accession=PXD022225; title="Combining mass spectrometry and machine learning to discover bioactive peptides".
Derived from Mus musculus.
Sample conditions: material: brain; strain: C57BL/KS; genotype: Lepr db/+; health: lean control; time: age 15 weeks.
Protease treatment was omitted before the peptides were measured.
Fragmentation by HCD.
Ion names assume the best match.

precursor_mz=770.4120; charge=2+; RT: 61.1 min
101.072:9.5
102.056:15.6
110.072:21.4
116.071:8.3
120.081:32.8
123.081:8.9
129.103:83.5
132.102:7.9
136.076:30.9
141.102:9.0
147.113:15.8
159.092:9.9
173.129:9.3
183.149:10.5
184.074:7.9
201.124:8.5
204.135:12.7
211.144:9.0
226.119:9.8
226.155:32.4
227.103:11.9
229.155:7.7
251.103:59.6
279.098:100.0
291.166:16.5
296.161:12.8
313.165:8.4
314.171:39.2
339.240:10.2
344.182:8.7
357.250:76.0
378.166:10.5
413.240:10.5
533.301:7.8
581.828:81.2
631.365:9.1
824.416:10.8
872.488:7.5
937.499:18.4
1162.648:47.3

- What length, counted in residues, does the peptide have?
  It contains 13 residues.

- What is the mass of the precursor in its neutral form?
  The m/z less the proton mass (1.00728), all multiplied by 2, is 1538.809 Da.

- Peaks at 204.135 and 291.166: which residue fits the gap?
  The residue matching the gap of 87.031 is serine (S), residue mass 87.032.

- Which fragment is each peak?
  * 147.113 = y1
* 204.135 = y2
* 291.166 = y3
* 824.416 = y7
* 937.499 = y8
* 533.301 = y9(2+)
* 1162.648 = y10
* 581.828 = y10(2+)
* 631.365 = y11(2+)
* 279.098 = b2
* 378.166 = b3
* 129.103 = y1-18
* 251.103 = a2
* 173.129 = int(LS-28)
* 201.124 = int(LS)
* 226.155 = int(PK)
* 339.240 = int(PKL)
* 101.072 = Q immonium
* 102.056 = E immonium
* 136.076 = Y immonium

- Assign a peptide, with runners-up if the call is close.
  DYVPKLYEQLSGK, probability 0.99

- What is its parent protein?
  Phosphatidylethanolamine-binding protein 1 (Pebp1, P70296), residues 175 to 187.

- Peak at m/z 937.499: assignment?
  m/z 937.499: y8, the last 8 residues (LYEQLSGK), charge 1+.

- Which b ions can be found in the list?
  b2 and b3.

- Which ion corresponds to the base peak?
  Ion: b2. m/z: 279.098. Corresponds to the first 2 residues (DY), charge 1+.